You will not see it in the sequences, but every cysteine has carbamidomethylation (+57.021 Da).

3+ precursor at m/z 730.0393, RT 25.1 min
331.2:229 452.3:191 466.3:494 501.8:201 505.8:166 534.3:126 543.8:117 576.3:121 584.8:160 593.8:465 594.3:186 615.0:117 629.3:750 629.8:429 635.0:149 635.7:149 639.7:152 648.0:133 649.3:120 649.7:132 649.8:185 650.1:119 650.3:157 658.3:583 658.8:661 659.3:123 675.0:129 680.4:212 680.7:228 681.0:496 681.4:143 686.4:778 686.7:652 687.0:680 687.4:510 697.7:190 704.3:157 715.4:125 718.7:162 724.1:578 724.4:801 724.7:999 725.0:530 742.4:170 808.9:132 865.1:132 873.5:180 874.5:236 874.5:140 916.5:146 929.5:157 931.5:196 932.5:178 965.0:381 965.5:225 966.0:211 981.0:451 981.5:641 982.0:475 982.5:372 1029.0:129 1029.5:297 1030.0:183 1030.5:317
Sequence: VKESKEETPGTEWEKVAQL - near certain, 99%
PTMs: none
Calculated mass: 2187.1059 Da
Mass error: -4.5 ppm
Explained intensity: 31%
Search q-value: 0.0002
Precursor neutral mass: 2187.096 Da
Fragment ions: 724.4 is p-H2O+++, 629.3 is y11++, 686.7 is b18+++, 981.5 is y17++, 658.3 is b12++, 466.3 is b8++, 593.8 is b11++, 965.0 is b17++, 331.2 is y3, 931.5 is b8, 873.5 is y7, 929.5 is b16++, 916.5 is y16++, 808.9 is y14++, 1029.0 is b18++

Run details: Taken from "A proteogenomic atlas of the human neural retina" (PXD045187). The sample was taken from Homo sapiens. Conditions of this sample: material: neural retina; clinical group: healthy (no visual impairment). The digesting enzyme was chymotrypsin. Spectra were acquired on timsTOF Pro 2. Fragments were measured at unit resolution, so match them within 0.5 m/z.